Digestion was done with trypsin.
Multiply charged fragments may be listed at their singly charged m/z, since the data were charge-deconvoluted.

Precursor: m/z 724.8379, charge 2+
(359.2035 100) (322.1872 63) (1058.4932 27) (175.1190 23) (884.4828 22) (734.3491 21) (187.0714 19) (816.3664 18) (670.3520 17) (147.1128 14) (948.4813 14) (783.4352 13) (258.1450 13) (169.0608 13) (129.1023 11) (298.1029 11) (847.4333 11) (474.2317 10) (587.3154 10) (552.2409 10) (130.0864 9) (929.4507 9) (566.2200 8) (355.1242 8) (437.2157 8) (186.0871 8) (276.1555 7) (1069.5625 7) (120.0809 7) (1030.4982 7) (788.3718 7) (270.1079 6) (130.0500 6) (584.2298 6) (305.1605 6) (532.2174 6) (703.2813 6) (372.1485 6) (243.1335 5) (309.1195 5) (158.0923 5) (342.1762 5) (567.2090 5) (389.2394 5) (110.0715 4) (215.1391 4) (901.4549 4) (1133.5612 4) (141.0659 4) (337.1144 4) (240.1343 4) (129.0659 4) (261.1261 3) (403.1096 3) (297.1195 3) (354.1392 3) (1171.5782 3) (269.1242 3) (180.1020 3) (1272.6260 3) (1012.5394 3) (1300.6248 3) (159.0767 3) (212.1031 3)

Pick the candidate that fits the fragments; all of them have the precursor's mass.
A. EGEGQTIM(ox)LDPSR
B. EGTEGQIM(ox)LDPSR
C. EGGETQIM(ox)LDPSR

A. Matched b and y ion counts: 9 for A, 7 for B and 7 for C.

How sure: 99%
Fragment annotation: y_1 (175.1190), y_3 (359.2035), y_4 (474.2317), y_5 (587.3154), y_6 (734.3491), y_7 (847.4333), y_8 (948.4813), y_10 (1133.5612), b_2 (187.0714), y_1-17 (158.0923), y_3-17 (342.1762), y_6-64 (670.3520), y_7-64 (783.4352), y_8-64 (884.4828), y_9-64 (1012.5394), y_10-64 (1069.5625), b_2-18 (169.0608), b_3-18 (298.1029), b_4-18 (355.1242), b_6-18 (584.2298), a_2 (159.0767), int. GEGQ (372.1485)